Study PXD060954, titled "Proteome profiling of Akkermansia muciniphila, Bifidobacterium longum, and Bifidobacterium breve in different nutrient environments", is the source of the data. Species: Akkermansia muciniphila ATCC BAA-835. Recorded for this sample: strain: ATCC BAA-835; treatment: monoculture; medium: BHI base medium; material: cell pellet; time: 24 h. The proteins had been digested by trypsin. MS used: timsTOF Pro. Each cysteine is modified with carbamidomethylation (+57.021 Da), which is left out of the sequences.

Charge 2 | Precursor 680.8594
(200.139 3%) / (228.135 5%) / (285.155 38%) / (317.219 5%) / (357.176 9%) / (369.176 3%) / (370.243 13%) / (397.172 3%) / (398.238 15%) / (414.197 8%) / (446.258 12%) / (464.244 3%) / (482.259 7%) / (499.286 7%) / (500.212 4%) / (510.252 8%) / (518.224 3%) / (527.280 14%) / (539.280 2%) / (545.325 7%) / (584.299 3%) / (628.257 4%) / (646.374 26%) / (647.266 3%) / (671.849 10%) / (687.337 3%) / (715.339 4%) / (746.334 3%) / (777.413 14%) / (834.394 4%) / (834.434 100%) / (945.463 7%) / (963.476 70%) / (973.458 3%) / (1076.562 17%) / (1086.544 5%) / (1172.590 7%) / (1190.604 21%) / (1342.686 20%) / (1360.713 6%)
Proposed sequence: GINLEGMTVEVAK
Match confidence: 99%
Also possible: none close
PTMs: none; Elemental formula: C58H101N15O20S; Precursor mass error: -1.9 ppm; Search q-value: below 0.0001; Organism: Akkermansia muciniphila
Fragment ions: y2-18 at 200.14, int IN at 228.14, b3 at 285.16, y3 at 317.22, int NLE at 357.18, a4 at 370.24, b4 at 398.24, int NLEG at 414.20, y4 at 446.26, a5 at 499.29, b5-17 at 510.25, b5 at 527.28, y5 at 545.33, b6 at 584.30, y6 at 646.37, p-18(2+) at 671.85, b7 at 715.34, y7 at 777.41, y8 at 834.43, y9-18 at 945.46, y9 at 963.48, y10 at 1076.56, y11-18 at 1172.59, y11 at 1190.60, p at 1360.71